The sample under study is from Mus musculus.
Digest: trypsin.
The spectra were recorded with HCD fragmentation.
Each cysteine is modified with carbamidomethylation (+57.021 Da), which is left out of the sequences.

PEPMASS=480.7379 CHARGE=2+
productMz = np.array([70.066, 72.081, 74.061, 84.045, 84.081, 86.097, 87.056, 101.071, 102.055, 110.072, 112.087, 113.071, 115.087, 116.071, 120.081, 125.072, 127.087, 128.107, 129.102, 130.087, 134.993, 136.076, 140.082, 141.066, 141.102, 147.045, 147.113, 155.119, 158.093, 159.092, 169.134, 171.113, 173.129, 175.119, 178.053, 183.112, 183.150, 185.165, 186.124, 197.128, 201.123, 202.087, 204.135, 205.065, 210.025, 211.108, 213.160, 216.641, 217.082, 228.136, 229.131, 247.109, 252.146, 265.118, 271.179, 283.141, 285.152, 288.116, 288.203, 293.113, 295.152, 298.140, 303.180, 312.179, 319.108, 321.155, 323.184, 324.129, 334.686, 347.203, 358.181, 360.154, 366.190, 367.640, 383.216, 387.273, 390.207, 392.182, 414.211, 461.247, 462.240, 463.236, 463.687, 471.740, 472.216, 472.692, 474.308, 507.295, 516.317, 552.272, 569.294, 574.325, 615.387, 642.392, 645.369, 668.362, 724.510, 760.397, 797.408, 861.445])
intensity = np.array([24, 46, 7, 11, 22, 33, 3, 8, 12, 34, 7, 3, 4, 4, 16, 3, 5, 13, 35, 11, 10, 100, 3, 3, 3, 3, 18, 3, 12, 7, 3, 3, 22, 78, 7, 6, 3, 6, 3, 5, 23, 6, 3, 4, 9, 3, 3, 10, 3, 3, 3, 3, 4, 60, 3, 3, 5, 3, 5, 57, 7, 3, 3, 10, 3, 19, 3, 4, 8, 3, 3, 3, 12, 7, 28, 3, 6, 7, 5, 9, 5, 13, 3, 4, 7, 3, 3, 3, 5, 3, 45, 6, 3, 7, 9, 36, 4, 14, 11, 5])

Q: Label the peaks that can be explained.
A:
72.08 → imm(V)
84.05 → imm(E-H2O)
102.06 → imm(E)
110.07 → imm(H)
112.09 → imm(R-NH3)
136.08 → imm(Y)
158.09 → y1-NH3
159.09 → imm(W)
175.12 → y1
265.12 → a2
285.15 → y4^2
293.11 → b2
295.15 → y2-NH3
312.18 → y2
334.69 → y5^2
366.19 → y3-NH3
383.22 → y3
392.18 → b3
552.27 → y4-NH3
569.29 → y4
668.36 → y5
797.41 → y6

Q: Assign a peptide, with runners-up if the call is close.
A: YEVWAHR
Conf.: near certain
Likely interfering peptide: VTDALNATR (2+, m/z 480.76): b2 201.12, y3 347.20, y4 461.25, y6 645.37, y7 760.40, y8 861.45